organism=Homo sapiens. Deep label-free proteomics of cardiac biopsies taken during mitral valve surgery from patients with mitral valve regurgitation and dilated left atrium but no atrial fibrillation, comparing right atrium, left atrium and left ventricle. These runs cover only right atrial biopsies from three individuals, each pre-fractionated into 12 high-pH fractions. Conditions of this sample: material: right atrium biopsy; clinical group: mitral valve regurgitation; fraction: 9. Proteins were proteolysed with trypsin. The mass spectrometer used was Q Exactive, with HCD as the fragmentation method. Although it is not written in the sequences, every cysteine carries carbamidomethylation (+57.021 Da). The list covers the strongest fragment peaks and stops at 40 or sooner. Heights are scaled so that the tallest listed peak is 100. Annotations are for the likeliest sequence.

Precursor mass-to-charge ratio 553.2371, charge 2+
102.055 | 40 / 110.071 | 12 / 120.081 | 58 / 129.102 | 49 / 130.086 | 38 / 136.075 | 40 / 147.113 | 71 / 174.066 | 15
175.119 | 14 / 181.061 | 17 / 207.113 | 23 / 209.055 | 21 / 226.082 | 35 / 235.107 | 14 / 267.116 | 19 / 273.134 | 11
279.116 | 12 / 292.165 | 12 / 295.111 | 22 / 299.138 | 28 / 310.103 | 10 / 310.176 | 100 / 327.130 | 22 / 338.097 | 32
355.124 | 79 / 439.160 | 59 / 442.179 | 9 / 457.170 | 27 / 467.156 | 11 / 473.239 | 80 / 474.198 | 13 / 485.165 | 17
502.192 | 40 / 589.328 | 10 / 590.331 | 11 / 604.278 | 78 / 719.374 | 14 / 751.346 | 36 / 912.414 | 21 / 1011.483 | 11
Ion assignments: 147.113: y1+ +K, 310.176: y2+ +Y, 473.239: y3+ +Y, 604.278: y4+ +M, 751.346: y5+ +F, 226.082: b2+ +(-17.03)-QN, 355.124: b3+ +E, 502.192: b4+ +F, 129.102: y1-H2O+, 130.086: y1-NH3+, 292.165: y2-H2O+, 209.055: b2-NH3+, 338.097: b3-NH3+, 485.165: b4-NH3+, 327.130: a3+, 474.198: a4+, 267.116: int(MY-CO), 279.116: int(FM), 295.111: int(MY), 442.179: int(FMY), 102.055: immonium E, 120.081: immonium F, 136.075: immonium Y
Top hit: (-17.03)-QNEFMYYK
Conf.: 99%
Modified residues: cyclisation to pyroglutamate on the N-terminus
Theoretical neutral mass: 1104.4586 Da
Mass error: +0.9 ppm
Matched intensity: 75%
From protein: Histone-lysine N-methyltransferase SMYD1 (SMYD1, Q8NB12)
Residues: 453-460
Precursor neutral mass: 1104.460 Da
Residues the ladder does not order: Q1-N2